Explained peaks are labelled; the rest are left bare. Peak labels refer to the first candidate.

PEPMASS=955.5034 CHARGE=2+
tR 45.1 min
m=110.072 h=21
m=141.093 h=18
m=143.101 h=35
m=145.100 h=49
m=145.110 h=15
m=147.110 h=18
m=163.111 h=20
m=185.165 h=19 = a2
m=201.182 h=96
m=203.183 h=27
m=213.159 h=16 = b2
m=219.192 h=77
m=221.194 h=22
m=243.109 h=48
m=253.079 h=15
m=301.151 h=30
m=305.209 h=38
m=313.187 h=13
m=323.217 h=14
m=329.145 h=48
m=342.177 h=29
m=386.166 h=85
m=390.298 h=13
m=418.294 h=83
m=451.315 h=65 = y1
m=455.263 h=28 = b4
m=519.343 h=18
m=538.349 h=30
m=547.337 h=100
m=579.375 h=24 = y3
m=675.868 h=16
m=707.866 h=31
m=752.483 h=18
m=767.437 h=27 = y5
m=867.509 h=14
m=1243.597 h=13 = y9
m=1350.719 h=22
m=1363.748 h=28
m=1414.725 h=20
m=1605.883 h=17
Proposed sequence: VINQVLTEMDGMGAK(itraq8) (confidence 80%)
Measured neutral mass: 1908.992 Da

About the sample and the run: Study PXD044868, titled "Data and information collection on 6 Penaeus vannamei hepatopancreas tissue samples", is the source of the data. Taxonomy: Penaeus vannamei. Sample conditions: material: hepatopancreas; treatment: white spot syndrome virus infection; time: 12 h post infection. Enzyme: trypsin. Spectrometer: Q Exactive HF.